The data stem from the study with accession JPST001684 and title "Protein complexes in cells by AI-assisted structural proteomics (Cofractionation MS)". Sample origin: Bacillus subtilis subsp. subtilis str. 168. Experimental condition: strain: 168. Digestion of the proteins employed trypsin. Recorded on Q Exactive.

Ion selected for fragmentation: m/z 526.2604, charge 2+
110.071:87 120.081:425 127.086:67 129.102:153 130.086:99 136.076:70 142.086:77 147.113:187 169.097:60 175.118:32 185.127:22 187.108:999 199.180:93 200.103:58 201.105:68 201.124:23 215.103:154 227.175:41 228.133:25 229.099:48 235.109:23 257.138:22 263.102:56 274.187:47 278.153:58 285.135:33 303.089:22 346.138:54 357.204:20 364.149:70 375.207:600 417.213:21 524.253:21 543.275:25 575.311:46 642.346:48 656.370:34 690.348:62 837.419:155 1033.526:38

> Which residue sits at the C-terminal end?
K, that is, lysine.

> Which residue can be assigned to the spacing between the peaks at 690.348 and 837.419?
The gap comes to 147.071. The residue that fits is phenylalanine (F), residue mass 147.068.

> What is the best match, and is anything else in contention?
#1 DVFDTVPMK 99%

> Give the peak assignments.
120.081 (immonium F); 129.102 (y1-H2O); 130.086 (y1-NH3); 147.113 (y1); 187.108 (a2); 201.105 (int PM-CO); 201.124 (int TV); 215.103 (b2); 229.099 (int PM); 235.109 (int FD-CO); 263.102 (int FD); 278.153 (y2); 346.138 (int FDT-H2O); 364.149 (int FDT); 375.207 (y3); 690.348 (y6); 837.419 (y7)

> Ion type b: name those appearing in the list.
b2.

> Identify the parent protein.
Fructose-1,6-bisphosphatase class 2 (glpX, Q03224), residues 42 to 50.

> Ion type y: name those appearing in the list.
y1, y2, y3, y6 and y7.

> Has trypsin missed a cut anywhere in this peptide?
No, none.